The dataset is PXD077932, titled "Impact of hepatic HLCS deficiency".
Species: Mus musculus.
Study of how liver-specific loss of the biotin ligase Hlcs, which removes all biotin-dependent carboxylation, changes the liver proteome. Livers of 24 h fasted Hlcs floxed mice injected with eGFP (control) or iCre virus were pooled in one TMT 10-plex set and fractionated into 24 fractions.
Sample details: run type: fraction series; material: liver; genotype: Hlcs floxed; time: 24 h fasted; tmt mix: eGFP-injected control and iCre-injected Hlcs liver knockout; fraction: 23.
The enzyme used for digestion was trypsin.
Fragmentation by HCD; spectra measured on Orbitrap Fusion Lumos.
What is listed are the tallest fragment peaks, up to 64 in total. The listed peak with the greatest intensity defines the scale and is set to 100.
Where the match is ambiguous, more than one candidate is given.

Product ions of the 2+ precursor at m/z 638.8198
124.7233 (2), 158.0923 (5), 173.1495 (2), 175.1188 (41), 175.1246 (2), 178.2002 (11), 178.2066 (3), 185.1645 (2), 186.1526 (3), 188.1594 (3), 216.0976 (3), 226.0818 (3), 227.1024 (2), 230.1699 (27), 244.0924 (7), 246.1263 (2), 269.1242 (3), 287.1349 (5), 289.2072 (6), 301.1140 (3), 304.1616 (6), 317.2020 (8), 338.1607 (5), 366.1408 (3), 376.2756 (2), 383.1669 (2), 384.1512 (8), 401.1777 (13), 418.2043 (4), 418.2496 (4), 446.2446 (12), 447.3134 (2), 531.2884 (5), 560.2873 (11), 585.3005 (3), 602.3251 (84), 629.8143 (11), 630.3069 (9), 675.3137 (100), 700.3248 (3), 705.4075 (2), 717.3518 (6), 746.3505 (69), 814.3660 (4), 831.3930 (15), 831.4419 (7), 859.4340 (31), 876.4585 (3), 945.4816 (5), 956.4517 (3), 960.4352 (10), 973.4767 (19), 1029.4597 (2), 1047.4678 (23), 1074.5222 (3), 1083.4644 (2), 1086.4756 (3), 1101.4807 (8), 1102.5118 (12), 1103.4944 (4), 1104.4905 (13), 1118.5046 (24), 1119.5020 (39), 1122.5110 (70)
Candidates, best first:
1. (tmt)-SENDALNER (99%)
Elemental formula: C48[13C]4H86N15[15N]O21; Monoisotopic mass: 1275.6258 Da; Precursor mass error: -0.6 ppm; Intensity explained: 69%; Protein match: Microtubule-associated tumor suppressor 1 homolog (Mtus1, Q5HZI1); Protein positions: 1044-1052; Observed mass: 1275.625 Da; Stretches of unproven order: none
Annotated peaks: 175.1188 -> y1, 304.1616 -> y2, 418.2043 -> y3, 531.2884 -> y4, 602.3251 -> y5, 717.3518 -> y6, 831.3930 -> y7, 960.4352 -> y8, 317.2020 -> b1, 446.2446 -> b2, 560.2873 -> b3, 675.3137 -> b4, 746.3505 -> b5, 859.4340 -> b6, 973.4767 -> b7, 1102.5118 -> b8, 158.0923 -> y1-NH3, 287.1349 -> y2-NH3, 401.1777 -> y3-NH3, 585.3005 -> y5-NH3, 700.3248 -> y6-NH3, 814.3660 -> y7-NH3, 956.4517 -> b7-NH3, 289.2072 -> a1, 418.2496 -> a2, 831.4419 -> a6, 945.4816 -> a7, 1074.5222 -> a8, 629.8143 -> precursor-H2O²⁺, 630.3069 -> precursor-NH3²⁺, 216.0976 -> int(EN-CO), 226.0818 -> int(EN-H2O), 244.0924 -> int(EN), 301.1140 -> int(NDA), 230.1699 -> cleaved tag